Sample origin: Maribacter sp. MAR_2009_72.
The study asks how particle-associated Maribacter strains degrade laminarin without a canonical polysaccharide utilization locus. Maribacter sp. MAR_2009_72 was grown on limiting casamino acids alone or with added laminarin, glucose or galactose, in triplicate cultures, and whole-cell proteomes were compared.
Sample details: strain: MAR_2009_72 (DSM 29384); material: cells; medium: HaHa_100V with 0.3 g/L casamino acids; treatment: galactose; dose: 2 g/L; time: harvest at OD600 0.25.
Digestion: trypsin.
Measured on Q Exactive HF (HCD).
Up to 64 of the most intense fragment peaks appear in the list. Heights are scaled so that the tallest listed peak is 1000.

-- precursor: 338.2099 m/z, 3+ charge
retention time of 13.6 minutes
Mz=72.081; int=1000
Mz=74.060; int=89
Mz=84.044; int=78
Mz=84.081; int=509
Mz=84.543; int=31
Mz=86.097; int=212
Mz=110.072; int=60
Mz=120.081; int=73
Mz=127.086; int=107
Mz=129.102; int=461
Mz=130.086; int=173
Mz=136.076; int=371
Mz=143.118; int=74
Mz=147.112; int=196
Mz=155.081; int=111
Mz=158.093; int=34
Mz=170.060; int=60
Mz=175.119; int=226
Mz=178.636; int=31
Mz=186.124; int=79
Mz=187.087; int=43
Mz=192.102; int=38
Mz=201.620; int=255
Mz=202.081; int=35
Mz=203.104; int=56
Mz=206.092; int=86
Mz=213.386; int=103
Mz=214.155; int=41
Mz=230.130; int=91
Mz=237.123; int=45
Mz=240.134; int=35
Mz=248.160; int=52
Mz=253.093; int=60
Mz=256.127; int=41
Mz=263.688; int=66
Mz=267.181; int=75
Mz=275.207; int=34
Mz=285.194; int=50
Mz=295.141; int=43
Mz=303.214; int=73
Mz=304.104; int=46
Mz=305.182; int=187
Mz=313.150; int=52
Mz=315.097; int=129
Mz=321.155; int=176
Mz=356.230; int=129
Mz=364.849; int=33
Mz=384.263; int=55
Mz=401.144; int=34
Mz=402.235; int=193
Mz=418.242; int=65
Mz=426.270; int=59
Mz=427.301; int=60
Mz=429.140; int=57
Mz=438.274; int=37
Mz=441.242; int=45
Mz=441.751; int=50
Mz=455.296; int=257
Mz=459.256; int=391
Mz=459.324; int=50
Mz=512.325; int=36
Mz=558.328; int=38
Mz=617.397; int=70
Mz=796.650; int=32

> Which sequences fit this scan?
  GKVVAVGPGTK	0.99

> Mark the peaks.
y(1) 147.112
y(1)++ 74.060
y(2) 248.160
y(3) 305.182
y(4) 402.235
y(4)++ 201.620
y(5) 459.256
y(5)++ 230.130
y(6) 558.328
b(2) 186.124
b(3) 285.194
b(4) 384.263
b(5) 455.296
y(1)-H2O 129.102
y(1)-NH3 130.086
y(5)-H2O 441.242
b(3)-H2O 267.181
b(5)-NH3 438.274
a(5) 427.301
GP-CO internal 127.086
GP internal 155.081
PGT internal 256.127
GPGT internal 313.150
immonium V 72.081
immonium K-NH3 84.081

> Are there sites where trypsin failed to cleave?
1, namely after K2.

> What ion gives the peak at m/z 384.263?
m/z 384.263 is b(4): the first 4 residues (GKVV), charge 1+.

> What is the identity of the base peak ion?
m/z 72.081 corresponds to immonium V, i.e. the immonium ion of valine.